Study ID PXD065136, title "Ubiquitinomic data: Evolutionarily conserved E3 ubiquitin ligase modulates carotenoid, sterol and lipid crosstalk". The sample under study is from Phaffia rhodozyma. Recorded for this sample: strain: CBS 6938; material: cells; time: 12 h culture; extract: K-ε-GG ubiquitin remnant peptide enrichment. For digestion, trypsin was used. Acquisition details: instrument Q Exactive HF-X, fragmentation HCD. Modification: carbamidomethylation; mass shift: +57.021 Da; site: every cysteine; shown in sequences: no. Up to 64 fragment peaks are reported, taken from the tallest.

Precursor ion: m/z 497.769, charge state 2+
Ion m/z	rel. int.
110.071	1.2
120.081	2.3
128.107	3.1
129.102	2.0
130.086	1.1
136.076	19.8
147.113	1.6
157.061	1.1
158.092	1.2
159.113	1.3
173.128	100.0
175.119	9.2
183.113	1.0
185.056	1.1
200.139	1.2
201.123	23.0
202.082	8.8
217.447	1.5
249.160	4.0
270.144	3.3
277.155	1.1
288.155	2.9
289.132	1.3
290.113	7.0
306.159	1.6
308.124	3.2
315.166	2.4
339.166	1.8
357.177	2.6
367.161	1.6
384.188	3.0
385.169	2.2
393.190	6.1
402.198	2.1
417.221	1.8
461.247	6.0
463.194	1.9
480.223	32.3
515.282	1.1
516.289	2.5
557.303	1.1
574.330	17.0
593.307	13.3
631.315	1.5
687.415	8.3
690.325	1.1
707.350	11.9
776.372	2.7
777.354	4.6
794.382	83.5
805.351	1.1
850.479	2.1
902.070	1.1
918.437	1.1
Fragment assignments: 175.12: y1 +R | 461.25: y4 +NTA | 574.33: y5 +I | 687.42: y6 +I | 850.48: y7 +Y | 308.12: b3 +GSY | 158.09: y1-17 | 557.30: y5-17 | 290.11: b3-18 | 136.08: imm(Y)
Proposed sequence: GSYIINTAR, probability 0.99
PTMs: none | Elemental formula: C43H71N13O14 | Calculated monoisotopic mass: 993.5243 Da | Intensity explained: 18% | Bonds covered: 5 of 8
Probable co-eluting peptide: SISNISSMR (2+, m/z 497.75): 201.12: b2 | 288.16: b3 | 306.16: y2 | 393.19: y3 | 402.20: b4 | 480.22: y4 | 515.28: b5 | 593.31: y5 | 707.35: y6 | 794.38: y7